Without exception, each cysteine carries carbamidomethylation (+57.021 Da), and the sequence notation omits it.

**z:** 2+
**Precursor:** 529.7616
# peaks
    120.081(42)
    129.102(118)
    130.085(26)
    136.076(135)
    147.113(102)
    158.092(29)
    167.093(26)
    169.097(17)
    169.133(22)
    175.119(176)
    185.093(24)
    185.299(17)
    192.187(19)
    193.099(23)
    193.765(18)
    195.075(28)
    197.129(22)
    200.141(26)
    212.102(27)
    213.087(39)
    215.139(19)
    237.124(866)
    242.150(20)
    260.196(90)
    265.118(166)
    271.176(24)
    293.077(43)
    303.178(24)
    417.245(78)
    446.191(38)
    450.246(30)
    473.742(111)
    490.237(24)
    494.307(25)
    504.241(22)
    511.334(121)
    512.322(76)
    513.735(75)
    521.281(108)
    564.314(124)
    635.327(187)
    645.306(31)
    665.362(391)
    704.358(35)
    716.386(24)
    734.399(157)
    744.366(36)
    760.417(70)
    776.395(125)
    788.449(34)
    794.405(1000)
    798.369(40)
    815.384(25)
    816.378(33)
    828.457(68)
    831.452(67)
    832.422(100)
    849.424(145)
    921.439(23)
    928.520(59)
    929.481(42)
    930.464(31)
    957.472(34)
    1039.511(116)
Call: TYETFLER (high)
Modifications: none; Error: +0.6 ppm; Bonds covered: 6 of 7; Protein: Myosin-IB isoform X1 (LOC113492074, A0A7E5VA48); Protein positions: 694-701; Residues whose order the peaks leave open: L6-E7
Marked peaks: [(120.081, "immonium F"), (136.076, "immonium Y"), (158.092, "y1-17"), (175.119, "y1"), (237.124, "a2"), (265.118, "b2"), (417.245, "y3"), (564.314, "y4"), (665.362, "y5"), (776.395, "y6-18"), (794.405, "y6"), (957.472, "y7")]

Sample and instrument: The study covers Spodoptera frugiperda and Trichoplusia ni. Recorded for this sample: strain: High Five; material: cells; extract: tryptic peptides, high pH reversed-phase prefractionated; method: MaxQuant Andromeda peak list, HCD FTMS. Protease for the digest: trypsin. Where isotope peaks gave a fragment's charge, it was converted to its singly charged m/z.